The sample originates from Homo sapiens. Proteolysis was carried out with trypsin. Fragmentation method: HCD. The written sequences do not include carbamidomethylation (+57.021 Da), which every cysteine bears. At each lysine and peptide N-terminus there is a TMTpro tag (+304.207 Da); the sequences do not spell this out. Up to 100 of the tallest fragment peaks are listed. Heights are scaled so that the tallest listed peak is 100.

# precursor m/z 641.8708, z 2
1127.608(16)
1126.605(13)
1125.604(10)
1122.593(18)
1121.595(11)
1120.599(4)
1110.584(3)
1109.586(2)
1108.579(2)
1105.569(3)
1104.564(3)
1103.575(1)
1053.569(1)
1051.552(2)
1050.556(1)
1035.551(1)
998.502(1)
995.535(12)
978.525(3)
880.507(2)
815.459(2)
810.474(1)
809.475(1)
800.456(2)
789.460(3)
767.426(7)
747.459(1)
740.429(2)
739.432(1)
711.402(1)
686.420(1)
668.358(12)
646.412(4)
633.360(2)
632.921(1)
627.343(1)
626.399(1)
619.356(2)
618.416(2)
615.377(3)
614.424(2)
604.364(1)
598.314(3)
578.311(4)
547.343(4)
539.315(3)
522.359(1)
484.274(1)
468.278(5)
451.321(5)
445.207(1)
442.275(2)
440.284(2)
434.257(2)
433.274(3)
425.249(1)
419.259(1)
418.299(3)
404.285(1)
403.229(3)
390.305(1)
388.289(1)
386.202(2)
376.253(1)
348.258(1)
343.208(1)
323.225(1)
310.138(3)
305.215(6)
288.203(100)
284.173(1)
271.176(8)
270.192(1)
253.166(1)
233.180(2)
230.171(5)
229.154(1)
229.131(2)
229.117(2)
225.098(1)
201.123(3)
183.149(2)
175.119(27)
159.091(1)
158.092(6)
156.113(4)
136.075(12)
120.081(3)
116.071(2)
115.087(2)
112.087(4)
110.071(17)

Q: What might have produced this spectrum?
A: YAEVLDLR (almost certain)

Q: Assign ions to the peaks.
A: 112.09 (immonium R-17), 136.08 (immonium Y), 158.09 (y1-17), 175.12 (y1), 201.12 (int EV-28), 229.12 (int EV), 270.19 (y2-18), 271.18 (y2-17), 288.20 (y2), 305.22 (intact tag), 386.20 (y3-17), 403.23 (y3), 440.28 (a1), 468.28 (b1), 539.32 (b2), 615.38 (y5), 633.36 (parent-17^2), 668.36 (b3), 739.43 (a4), 767.43 (b4), 815.46 (y7), 880.51 (b5), 995.54 (b6)

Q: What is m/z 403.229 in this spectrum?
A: The ion observed at m/z 403.229 is y3. It represents the last 3 residues (DLR), charge 1+.

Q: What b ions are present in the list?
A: b1, b2, b3, b4, b5 and b6.

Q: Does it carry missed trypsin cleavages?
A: No.